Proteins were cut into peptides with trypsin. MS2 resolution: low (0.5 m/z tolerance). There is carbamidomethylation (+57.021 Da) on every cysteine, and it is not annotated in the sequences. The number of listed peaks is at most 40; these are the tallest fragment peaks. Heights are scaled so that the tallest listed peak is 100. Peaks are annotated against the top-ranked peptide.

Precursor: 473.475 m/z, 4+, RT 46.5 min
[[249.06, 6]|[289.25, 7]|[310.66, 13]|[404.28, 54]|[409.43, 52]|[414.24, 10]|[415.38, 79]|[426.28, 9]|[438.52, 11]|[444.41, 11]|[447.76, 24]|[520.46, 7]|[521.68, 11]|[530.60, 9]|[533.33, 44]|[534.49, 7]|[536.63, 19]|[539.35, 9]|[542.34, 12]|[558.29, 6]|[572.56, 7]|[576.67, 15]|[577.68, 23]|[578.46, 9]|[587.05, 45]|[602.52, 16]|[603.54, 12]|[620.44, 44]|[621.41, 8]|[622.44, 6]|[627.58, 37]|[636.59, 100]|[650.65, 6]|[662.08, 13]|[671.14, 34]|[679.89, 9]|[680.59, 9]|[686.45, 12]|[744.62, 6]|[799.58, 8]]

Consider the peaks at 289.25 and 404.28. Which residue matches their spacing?
It works out to 115.03, which fits aspartate (D) (residue mass 115.03).

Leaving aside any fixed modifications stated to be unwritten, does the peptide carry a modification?
Modifications to report: none.

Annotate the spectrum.
b2-18 249.06, y3 289.25, y6^2 310.66, y4 404.28, y8-18^2 444.41, y5 533.33, y5 13C 534.49, b9^2 587.05, y6 620.44, y6 13C 621.41, b10-18^2 627.58, b10^2 636.59, y11^2 650.65, b11-18^2 671.14, b11^2 679.89, b12^2 744.62

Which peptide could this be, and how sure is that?
EHPEVWHAWVSEDAAK (confident)

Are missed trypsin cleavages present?
Zero.

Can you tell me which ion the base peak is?
The ion at m/z 636.59 is b10^2, corresponding to the first 10 residues (EHPEVWHAWV), charge 2+.